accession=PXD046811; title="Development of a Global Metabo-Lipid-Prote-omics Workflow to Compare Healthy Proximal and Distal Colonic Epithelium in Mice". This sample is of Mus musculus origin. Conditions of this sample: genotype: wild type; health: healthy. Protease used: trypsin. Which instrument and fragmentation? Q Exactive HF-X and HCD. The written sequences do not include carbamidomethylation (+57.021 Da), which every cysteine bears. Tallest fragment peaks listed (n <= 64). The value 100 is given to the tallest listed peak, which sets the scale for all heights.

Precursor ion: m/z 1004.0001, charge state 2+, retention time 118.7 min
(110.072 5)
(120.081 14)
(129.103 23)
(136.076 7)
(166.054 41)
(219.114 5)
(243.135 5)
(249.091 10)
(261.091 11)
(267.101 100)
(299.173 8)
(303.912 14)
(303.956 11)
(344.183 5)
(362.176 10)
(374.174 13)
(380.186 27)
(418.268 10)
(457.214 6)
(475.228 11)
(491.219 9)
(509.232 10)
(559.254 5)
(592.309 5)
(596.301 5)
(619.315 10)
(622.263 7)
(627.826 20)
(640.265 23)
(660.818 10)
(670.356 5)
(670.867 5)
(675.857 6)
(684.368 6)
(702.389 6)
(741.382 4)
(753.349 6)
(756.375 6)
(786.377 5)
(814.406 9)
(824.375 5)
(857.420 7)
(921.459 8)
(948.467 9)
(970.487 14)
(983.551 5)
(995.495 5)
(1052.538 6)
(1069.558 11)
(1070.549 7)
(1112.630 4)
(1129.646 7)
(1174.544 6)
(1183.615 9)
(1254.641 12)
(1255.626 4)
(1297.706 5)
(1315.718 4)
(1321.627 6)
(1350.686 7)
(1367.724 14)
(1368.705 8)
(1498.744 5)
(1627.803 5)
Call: ALKNNSNDIVNAIMELTM[+15.9949] (99%)
PTMs: oxidation on M18
Molecular formula: C83H143N23O30S2
Mass error: +2.2 ppm
Intensity explained: 68%
Bond coverage: 10 of 17
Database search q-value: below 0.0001
Species: Mus musculus
Neutral mass: 2005.986 Da
Order not shown by the fragments: A1-D8
Peak assignments:
166.054,y1
243.135,internal EL
249.091,y2-H2O
261.091,internal ME
267.101,y2
299.173,internal NAI
344.183,internal ELT
362.176,y3-H2O
374.174,internal IME
380.186,y3
491.219,y4-H2O
509.232,y4
592.309,b11 2+
619.315,b12-NH3 2+
622.263,y5-H2O
627.826,b12 2+
640.265,y5
675.857,b13-NH3 2+
684.368,b13 2+
741.382,b14-NH3 2+
753.349,y6
814.406,b15 2+
824.375,y7
857.420,b8
921.459,b17 2+
970.487,b9
995.495,precursor-NH3 2+
1052.538,b10-NH3
1069.558,b10
1183.615,b11
1254.641,b12
1350.686,b13-NH3
1367.724,b13
1498.744,b14
1627.803,b15